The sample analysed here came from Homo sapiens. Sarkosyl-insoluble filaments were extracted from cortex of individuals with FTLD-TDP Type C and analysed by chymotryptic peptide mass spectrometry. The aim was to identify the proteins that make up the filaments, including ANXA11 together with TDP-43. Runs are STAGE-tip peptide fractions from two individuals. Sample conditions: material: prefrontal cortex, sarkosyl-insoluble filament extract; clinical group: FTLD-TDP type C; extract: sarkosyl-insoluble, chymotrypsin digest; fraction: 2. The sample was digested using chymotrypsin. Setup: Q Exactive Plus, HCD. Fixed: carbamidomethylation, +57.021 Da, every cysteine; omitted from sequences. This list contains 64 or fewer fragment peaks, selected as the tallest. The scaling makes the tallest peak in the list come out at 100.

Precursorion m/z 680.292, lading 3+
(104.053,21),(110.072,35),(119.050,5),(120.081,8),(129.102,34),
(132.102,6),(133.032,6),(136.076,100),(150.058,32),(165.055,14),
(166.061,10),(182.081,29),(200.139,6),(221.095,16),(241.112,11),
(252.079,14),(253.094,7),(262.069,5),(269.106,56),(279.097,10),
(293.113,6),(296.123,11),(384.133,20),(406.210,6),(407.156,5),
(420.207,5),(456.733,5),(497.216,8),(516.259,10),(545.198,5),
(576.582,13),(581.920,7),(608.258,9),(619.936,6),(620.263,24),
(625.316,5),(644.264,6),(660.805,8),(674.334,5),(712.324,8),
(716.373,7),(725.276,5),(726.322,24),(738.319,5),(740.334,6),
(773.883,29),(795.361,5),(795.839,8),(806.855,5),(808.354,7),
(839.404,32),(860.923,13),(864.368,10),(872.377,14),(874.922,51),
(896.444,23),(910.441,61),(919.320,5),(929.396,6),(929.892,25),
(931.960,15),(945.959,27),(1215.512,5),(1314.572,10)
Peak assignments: y1 +Y (182.081); y2 +N (296.123); b2 +MH (269.106); b3 +D (384.133); b4 +L (497.216); b5 +K (625.316); b6 +D (740.334); b7 +V (839.404); b7²⁺ (420.207); b10 +TCD (1215.512); b10²⁺ (608.258); b11 +V (1314.572); b12²⁺ +H (726.322); b14²⁺ +YE (872.377); b15²⁺ +N (929.396); y2-NH3 (279.097); y3-H2O (407.156); a2 (241.112); internal HD (253.094); internal YE (293.113); imm(M) (104.053); imm(H) (110.072); imm(Y) (136.076)
Candidate: MHDLKDVTCDVHYENY
Probability correct: 99%
Modifications: only the fixed ones; Matched intensity: 44%; Bond coverage: 11 of 15; From protein: Septin-5 (SEPTIN5, Q99719); Measured neutral mass: 2037.854 Da; Termini: one end was not made by the enzyme; Order not shown by the fragments: M1-H2, T8-D10, Y13-E14